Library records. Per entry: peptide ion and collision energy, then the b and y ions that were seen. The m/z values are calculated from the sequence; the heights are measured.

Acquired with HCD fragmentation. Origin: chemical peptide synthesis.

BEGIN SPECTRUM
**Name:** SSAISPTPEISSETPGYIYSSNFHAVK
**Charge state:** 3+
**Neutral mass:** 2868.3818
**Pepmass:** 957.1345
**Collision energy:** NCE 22
#MZ,norm. int.,ion
147.113,8,y1
175.071,15,b2
246.108,193,b3
246.181,5,y2
317.218,13,y3
359.193,199,b4
446.225,258,b5
454.277,11,y4
526.762,19,y9++
543.277,12,b6
583.304,6,y10++
601.346,7,y5
644.325,59,b7
664.835,8,y11++
715.389,5,y6
741.872,88,y13++
792.396,19,y14++
802.421,13,y7
870.420,6,b9
889.453,41,y8
900.434,10,y16++
943.950,47,y17++
983.504,21,b10
1000.492,20,y18++
1052.516,65,y9
1070.536,6,b11
1113.539,267,y20++
1164.063,45,y21++
1165.600,29,y10
1212.589,999,y22++
1256.106,762,y23++
1312.648,67,y24++
1348.166,11,y25++
1362.145,9,b26++
1385.685,6,y12
1387.659,31,b14
1482.738,45,y13
1484.712,6,b15
1583.785,10,y14
END SPECTRUM

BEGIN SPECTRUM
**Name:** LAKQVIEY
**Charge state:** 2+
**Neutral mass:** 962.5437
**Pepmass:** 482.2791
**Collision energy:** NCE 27
#MZ,norm. int.,ion
182.081,999,y1
185.128,121,b2
270.679,36,b5++
311.124,158,y2
313.223,357,b3
327.221,39,b6++
391.742,52,b7++
424.208,26,y3
441.282,143,b4
540.350,705,b5
653.434,498,b6
779.430,276,y6
782.477,366,b7
850.467,178,y7
END SPECTRUM

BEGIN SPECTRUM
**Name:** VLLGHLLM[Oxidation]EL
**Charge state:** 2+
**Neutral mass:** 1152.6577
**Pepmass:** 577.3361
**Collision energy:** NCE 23
#MZ,norm. int.,ion
132.102,361,y1
213.160,770,b2
447.267,169,b8++
511.789,826,b9++
746.492,299,b7
828.428,378,y7
893.528,584,b8
941.512,999,y8
1022.570,522,b9
END SPECTRUM

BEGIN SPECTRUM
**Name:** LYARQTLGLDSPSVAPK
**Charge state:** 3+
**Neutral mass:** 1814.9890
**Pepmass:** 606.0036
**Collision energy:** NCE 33
#MZ,norm. int.,ion
147.113,184,y1
244.166,923,y2
277.155,193,b2
299.682,315,y6++
315.203,410,y3
343.198,81,y7++
367.203,141,b6++
414.271,88,y4
452.256,71,b8++
457.253,68,y9++
501.303,137,y5
504.293,66,b4
566.311,38,b10++
598.356,745,y6
632.352,86,b5
685.388,572,y7
733.399,578,b6
734.910,32,y14++
770.428,434,y15++
800.415,833,y8
846.483,264,b7
851.960,293,y16++
903.505,999,b8
913.499,117,y9
970.520,488,y10
1016.589,98,b9
1131.616,117,b10
1218.648,60,b11
END SPECTRUM

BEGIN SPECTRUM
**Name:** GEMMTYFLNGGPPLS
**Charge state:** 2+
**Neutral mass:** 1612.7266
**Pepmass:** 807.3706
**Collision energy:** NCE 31
#MZ,norm. int.,ion
187.071,110,b2
219.134,14,y2
316.187,119,y3
318.112,204,b3
413.239,999,y4
449.152,25,b4
470.261,60,y5
527.282,63,y6
550.200,39,b5
641.325,68,y7
713.263,28,b6
754.409,83,y8
860.332,17,b7
901.478,53,y9
1064.541,12,y10
1201.502,36,b11
END SPECTRUM